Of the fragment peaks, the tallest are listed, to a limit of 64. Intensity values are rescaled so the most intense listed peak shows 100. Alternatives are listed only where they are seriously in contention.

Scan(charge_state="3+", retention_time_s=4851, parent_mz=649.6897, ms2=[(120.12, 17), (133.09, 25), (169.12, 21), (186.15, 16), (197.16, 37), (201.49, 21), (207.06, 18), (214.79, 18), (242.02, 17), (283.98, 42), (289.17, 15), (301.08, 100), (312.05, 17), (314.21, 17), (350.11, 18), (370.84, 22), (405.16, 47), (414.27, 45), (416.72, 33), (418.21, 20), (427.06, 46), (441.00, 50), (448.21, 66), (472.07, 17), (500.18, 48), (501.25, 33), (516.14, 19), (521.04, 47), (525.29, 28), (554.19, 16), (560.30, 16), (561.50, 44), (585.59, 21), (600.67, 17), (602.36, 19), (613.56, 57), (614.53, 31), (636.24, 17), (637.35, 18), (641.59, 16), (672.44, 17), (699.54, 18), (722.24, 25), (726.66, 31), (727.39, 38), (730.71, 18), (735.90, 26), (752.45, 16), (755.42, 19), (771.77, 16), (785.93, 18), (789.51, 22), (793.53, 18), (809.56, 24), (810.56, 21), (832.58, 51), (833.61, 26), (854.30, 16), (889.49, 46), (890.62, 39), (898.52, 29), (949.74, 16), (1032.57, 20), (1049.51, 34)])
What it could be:
  RFPVLLTAC[Carbamidomethyl]GPVDGFGLK [secure]
Mods: carbamidomethylation on C9 | Molecular formula: C90H143N23O23S | Theoretical neutral mass: 1946.0448 Da | Precursor error: +1.3 ppm | Matched intensity: 30% | Backbone bonds with an ion: 8 of 17 | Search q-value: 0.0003 | Measured neutral mass: 1946.047 Da
Peak annotations: 120.12 imm F, 414.27 b7(2+), 416.72 y8(2+), 500.18 b4, 521.04 y5 or b9-18(2+), 525.29 y10(2+), 613.56 b5, 636.24 y6, 726.66 b6, 809.56 b7-18, 832.58 y8, 833.61 y8 isotope, 889.49 y9, 898.52 b8, 1049.51 y10

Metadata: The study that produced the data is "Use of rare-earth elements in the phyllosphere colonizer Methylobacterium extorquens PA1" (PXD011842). The sample was sourced from Methylorubrum extorquens PA1. Sample details: strain: PA1; material: bacterial cells. Digestion enzyme: trypsin. Spectra were acquired by HCD fragmentation; the instrument was Orbitrap Fusion. Fragment masses are of low resolution, good to about 0.5 m/z.